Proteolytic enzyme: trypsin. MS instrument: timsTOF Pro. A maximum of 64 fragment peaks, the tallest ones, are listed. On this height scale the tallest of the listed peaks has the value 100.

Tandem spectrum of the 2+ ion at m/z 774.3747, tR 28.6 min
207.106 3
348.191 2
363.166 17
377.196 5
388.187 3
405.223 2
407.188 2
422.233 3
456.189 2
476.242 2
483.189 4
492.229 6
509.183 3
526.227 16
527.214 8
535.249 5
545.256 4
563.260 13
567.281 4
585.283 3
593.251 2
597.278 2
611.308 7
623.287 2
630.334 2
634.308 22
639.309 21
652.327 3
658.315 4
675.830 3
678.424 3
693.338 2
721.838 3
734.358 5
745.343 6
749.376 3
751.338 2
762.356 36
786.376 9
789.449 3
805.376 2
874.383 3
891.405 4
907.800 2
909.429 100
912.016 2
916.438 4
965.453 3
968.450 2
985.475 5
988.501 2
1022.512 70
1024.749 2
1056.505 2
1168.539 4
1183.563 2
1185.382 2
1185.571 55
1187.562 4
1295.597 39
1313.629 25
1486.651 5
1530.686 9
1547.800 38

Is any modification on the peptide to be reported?
The answer is no.

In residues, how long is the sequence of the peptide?
It has 13 residues.

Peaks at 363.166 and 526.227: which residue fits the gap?
Measured gap 163.061 versus residue mass 163.063: a match to tyrosine (Y).

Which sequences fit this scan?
{"AYQYLFQAADTEK": "good, 90%"}

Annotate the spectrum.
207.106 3 unassigned
348.191 2 unassigned
363.166 17 b3
377.196 5 y3
388.187 3 unassigned
405.223 2 unassigned
407.188 2 unassigned
422.233 3 unassigned
456.189 2 unassigned
476.242 2 unassigned
483.189 4 unassigned
492.229 6 y4
509.183 3 unassigned
526.227 16 b4
527.214 8 unassigned
535.249 5 unassigned
545.256 4 y5-18
563.260 13 y5
567.281 4 unassigned
585.283 3 unassigned
593.251 2 unassigned
597.278 2 unassigned
611.308 7 unassigned
623.287 2 unassigned
630.334 2 unassigned
634.308 22 y6
639.309 21 b5
652.327 3 unassigned
658.315 4 unassigned
675.830 3 unassigned
678.424 3 unassigned
693.338 2 unassigned
721.838 3 unassigned
734.358 5 unassigned
745.343 6 y7-17
749.376 3 unassigned
751.338 2 unassigned
762.356 36 y7
786.376 9 b6
789.449 3 unassigned
805.376 2 unassigned
874.383 3 unassigned
891.405 4 y8-18
907.800 2 unassigned
909.429 100 y8
912.016 2 unassigned
916.438 4 unassigned
965.453 3 unassigned
968.450 2 b8-17
985.475 5 b8
988.501 2 unassigned
1022.512 70 y9
1024.749 2 unassigned
1056.505 2 b9
1168.539 4 y10-17
1183.563 2 unassigned
1185.382 2 unassigned
1185.571 55 y10
1187.562 4 unassigned
1295.597 39 y11-18
1313.629 25 y11
1486.651 5 unassigned
1530.686 9 unassigned
1547.800 38 unassigned